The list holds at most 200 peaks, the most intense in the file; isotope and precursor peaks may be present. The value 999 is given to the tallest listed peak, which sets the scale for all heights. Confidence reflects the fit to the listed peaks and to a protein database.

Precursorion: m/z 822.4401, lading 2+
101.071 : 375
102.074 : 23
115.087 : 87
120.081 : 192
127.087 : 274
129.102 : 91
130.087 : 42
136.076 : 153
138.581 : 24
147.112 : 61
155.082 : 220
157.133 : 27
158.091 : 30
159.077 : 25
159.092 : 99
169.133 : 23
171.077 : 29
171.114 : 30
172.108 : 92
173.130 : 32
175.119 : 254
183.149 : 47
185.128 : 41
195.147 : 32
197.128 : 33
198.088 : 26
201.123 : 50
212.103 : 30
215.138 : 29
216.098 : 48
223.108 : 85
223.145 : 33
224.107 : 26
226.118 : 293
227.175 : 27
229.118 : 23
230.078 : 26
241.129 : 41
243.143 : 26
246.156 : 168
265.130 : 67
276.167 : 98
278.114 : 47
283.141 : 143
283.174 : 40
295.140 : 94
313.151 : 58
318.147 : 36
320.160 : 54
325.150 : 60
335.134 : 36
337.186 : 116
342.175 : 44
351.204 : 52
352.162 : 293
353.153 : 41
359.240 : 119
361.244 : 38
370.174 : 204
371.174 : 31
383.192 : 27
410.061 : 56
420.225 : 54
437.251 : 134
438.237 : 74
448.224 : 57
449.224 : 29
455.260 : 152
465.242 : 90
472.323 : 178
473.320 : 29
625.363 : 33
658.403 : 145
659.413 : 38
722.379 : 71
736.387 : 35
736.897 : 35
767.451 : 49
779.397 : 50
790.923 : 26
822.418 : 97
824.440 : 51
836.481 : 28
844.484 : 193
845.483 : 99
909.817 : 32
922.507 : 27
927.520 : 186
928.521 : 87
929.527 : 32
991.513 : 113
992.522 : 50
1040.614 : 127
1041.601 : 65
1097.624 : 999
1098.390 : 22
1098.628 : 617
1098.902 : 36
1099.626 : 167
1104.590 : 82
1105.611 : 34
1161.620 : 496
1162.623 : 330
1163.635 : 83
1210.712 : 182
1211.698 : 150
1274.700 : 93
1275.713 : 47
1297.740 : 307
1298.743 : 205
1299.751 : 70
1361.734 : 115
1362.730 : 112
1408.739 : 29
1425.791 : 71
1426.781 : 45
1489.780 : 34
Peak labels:
y1	175.119
y2	246.156
y3	359.240
y4	472.323
y5	658.403
y6	844.484
y7	991.513
y8	1104.590
y9	1161.620
y10	1274.700
y11	1361.734
y12	1489.780
b2	155.082
b3	283.141
b4	370.174
y1-NH3	158.091
y7-CH4SO	927.520
y9-CH4SO	1097.624
y10-CH4SO	1210.712
y11-CH4SO	1297.740
y12-CH4SO	1425.791
y12-H2O^2	736.387
b3-H2O	265.130
b4-H2O	352.162
b5-H2O	465.242
a2	127.087
a4	342.175
int. PQS-H2O	295.140
int. PQS	313.151
int. GLM[Oxidation]	318.147
imm(Q)	101.071
imm(W)	159.092
imm(Q) iso1	102.074
b4 iso1	371.174
y6 iso1	845.483
y7-CH4SO iso1	928.521
y7-CH4SO iso2	929.527
y7 iso1	992.522
y9-CH4SO iso1	1098.628
y9-CH4SO iso2	1099.626
y9 iso1	1162.623
y9 iso2	1163.635
y10 iso1	1275.713
y11-CH4SO iso1	1298.743
y11-CH4SO iso2	1299.751
y11 iso1	1362.730
Sequence: GPQSIGLM[Oxidation]WWLLAR
Posterior probability: 0.99
Modified residues: oxidation on M8; Precursor mass error: +0.2 ppm; Intensity explained: 66%; Bond coverage: 12 of 13; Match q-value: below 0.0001

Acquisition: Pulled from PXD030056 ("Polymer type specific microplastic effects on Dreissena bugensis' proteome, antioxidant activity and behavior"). Organism: Dreissena rostriformis bugensis. Recorded for this sample: material: digestive gland. Protease used: trypsin. Instrument for these spectra: Q Exactive HF-X.